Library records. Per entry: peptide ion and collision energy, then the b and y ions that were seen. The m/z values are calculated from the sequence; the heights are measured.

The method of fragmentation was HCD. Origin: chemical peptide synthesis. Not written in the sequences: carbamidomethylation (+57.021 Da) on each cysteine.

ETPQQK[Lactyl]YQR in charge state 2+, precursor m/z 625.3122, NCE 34
mass = 510.2671; h = 100; id = y7++
mass = 1019.5269; h = 63; id = y7
mass = 794.4155; h = 62; id = y5
mass = 922.4741; h = 31; id = y6
mass = 666.3569; h = 29; id = y4
mass = 466.2408; h = 22; id = y3
mass = 175.1190; h = 17; id = y1
mass = 303.1775; h = 11; id = y2
mass = 231.0975; h = 6; id = b2
mass = 461.7407; h = 5; id = y6++
mass = 560.7909; h = 2; id = y8++
mass = 584.2675; h = 1; id = b5
mass = 397.7114; h = 1; id = y5++
mass = 333.6821; h = 1; id = y4++
mass = 538.2563; h = 1; id = b8++
mass = 456.2089; h = 1; id = b4

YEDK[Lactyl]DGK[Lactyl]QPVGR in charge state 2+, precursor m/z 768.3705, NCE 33
mass = 428.2616; h = 100; id = y4
mass = 813.4577; h = 66; id = y7
mass = 928.4847; h = 56; id = y8
mass = 232.1404; h = 45; id = y2
mass = 1243.6277; h = 44; id = y10
mass = 556.3202; h = 26; id = y5
mass = 175.1190; h = 24; id = y1
mass = 1128.6007; h = 18; id = y9
mass = 293.1132; h = 17; id = b2
mass = 723.2832; h = 13; id = b5
mass = 756.4363; h = 9; id = y6
mass = 408.1401; h = 8; id = b3
mass = 1372.6703; h = 7; id = y11
mass = 608.2562; h = 6; id = b4
mass = 331.2088; h = 5; id = y3
mass = 780.3046; h = 4; id = b6

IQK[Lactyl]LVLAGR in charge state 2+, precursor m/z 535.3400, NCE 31
mass = 828.5302; h = 100; id = y7
mass = 628.4141; h = 55; id = y6
mass = 515.3300; h = 49; id = y5
mass = 242.1499; h = 35; id = b2
mass = 416.2616; h = 35; id = y4
mass = 442.2660; h = 33; id = b3
mass = 303.1775; h = 18; id = y3
mass = 175.1190; h = 16; id = y1
mass = 478.7980; h = 12; id = y8++
mass = 232.1404; h = 11; id = y2
mass = 956.5887; h = 11; id = y8
mass = 555.3501; h = 5; id = b4
mass = 414.7687; h = 4; id = y7++
mass = 654.4185; h = 3; id = b5
mass = 448.2842; h = 1; id = b8++
mass = 314.7107; h = 1; id = y6++
mass = 767.5026; h = 1; id = b6
mass = 327.7129; h = 1; id = b5++

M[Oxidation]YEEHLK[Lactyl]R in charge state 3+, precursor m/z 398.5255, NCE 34
mass = 488.3191; h = 100; id = y3
mass = 375.2350; h = 76; id = y2
mass = 175.1190; h = 68; id = y1
mass = 313.1927; h = 49; id = y4++
mass = 625.3780; h = 30; id = y4
mass = 754.4206; h = 13; id = y5
mass = 883.4632; h = 10; id = y6
mass = 569.1912; h = 8; id = b4
mass = 442.2352; h = 5; id = y6++
mass = 523.7669; h = 4; id = y7++
mass = 377.7140; h = 3; id = y5++

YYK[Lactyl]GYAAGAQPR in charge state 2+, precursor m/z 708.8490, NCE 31
mass = 890.4479; h = 100; id = y9
mass = 1090.5640; h = 45; id = y10
mass = 670.3631; h = 39; id = y7
mass = 599.3260; h = 33; id = y6
mass = 272.1717; h = 33; id = y2
mass = 528.2889; h = 30; id = y5
mass = 527.2500; h = 28; id = b3
mass = 175.1190; h = 22; id = y1
mass = 833.4265; h = 14; id = y8
mass = 545.7856; h = 12; id = y10++
mass = 573.2667; h = 6; id = b10++
mass = 400.2303; h = 5; id = y3
mass = 327.1339; h = 3; id = b2
mass = 471.2674; h = 3; id = y4
mass = 509.2375; h = 2; id = b9++
mass = 417.2169; h = 1; id = y8++
mass = 584.2715; h = 1; id = b4
mass = 946.4305; h = 1; id = b8

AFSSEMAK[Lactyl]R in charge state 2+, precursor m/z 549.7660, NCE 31
mass = 880.4193; h = 100; id = y7
mass = 219.1128; h = 48; id = b2
mass = 577.3126; h = 39; id = y4
mass = 175.1190; h = 38; id = y1
mass = 793.3873; h = 36; id = y6
mass = 446.2722; h = 24; id = y3
mass = 706.3552; h = 22; id = y5
mass = 375.2350; h = 9; id = y2
mass = 306.1448; h = 8; id = b3
mass = 522.2195; h = 4; id = b5
mass = 1027.4877; h = 3; id = y8
mass = 289.1600; h = 3; id = y4++
mass = 397.1973; h = 2; id = y6++
mass = 724.2971; h = 1; id = b7

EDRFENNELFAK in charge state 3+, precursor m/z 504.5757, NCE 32
mass = 365.2183; h = 100; id = y3
mass = 218.1499; h = 79; id = y2
mass = 478.3024; h = 68; id = y4
mass = 147.1128; h = 60; id = y1
mass = 607.3450; h = 25; id = y5
mass = 677.2889; h = 24; id = b5
mass = 791.3318; h = 20; id = b6
mass = 721.3879; h = 14; id = y6
mass = 401.1779; h = 10; id = b3
mass = 548.2463; h = 9; id = b4
mass = 905.3748; h = 8; id = b7
mass = 1034.4174; h = 6; id = b8
mass = 517.7123; h = 6; id = b8++
mass = 835.4308; h = 5; id = y7
mass = 304.1761; h = 5; id = y5++
mass = 183.1128; h = 4; id = y3++
mass = 239.6548; h = 4; id = y4++
mass = 634.3251; h = 3; id = y10++
mass = 245.0768; h = 3; id = b2
mass = 418.2191; h = 3; id = y7++
mass = 453.1910; h = 3; id = b7++
mass = 361.1976; h = 2; id = y6++
mass = 691.8386; h = 1; id = y11++
mass = 1147.5015; h = 1; id = b9
mass = 574.2543; h = 1; id = b9++
mass = 274.6268; h = 1; id = b4++
mass = 396.1696; h = 1; id = b6++
mass = 556.2745; h = 1; id = y9++

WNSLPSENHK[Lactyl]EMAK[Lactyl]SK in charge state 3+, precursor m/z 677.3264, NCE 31
mass = 765.3669; h = 100; id = y12++
mass = 765.3811; h = 100; id = y6
mass = 301.1295; h = 15; id = b2
mass = 234.1448; h = 14; id = y2
mass = 821.9089; h = 13; id = y13++
mass = 865.4249; h = 12; id = y14++
mass = 147.1128; h = 11; id = y1
mass = 716.8405; h = 9; id = y11++
mass = 965.4972; h = 8; id = y7
mass = 434.2609; h = 8; id = y3
mass = 388.1616; h = 7; id = b3
mass = 673.3245; h = 7; id = y10++
mass = 922.4464; h = 6; id = y15++
mass = 608.8032; h = 6; id = y9++
mass = 1529.7264; h = 5; id = y12
mass = 636.3385; h = 4; id = y5
mass = 505.2980; h = 4; id = y4
mass = 551.7817; h = 3; id = y8++
mass = 1102.5562; h = 3; id = y8
mass = 633.2991; h = 3; id = b10++
mass = 1216.5990; h = 2; id = y9
mass = 501.2456; h = 2; id = b4
mass = 1432.6737; h = 1; id = y11
mass = 1065.4749; h = 1; id = b9
mass = 928.4159; h = 1; id = b8
mass = 1345.6416; h = 1; id = y10
mass = 685.3304; h = 1; id = b6

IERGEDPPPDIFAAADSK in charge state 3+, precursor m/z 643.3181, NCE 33
mass = 700.3260; h = 100; id = b6
mass = 797.3788; h = 47; id = b7
mass = 1034.5153; h = 43; id = y10
mass = 243.1339; h = 40; id = b2
mass = 709.3515; h = 33; id = y7
mass = 147.1128; h = 28; id = y1
mass = 562.2831; h = 25; id = y6
mass = 234.1448; h = 22; id = y2
mass = 399.1931; h = 19; id = b7++
mass = 491.2460; h = 16; id = y5
mass = 447.7194; h = 15; id = b8++
mass = 1106.5112; h = 13; id = b10
mass = 566.2877; h = 12; id = y11++
mass = 937.4625; h = 10; id = y9
mass = 822.4356; h = 9; id = y8
mass = 350.6667; h = 9; id = b6++
mass = 1131.5681; h = 9; id = y11
mass = 585.2991; h = 8; id = b5
mass = 420.2089; h = 8; id = y4
mass = 349.1718; h = 7; id = y3
mass = 496.2458; h = 5; id = b9++
mass = 553.7593; h = 3; id = b10++
mass = 614.8140; h = 3; id = y12++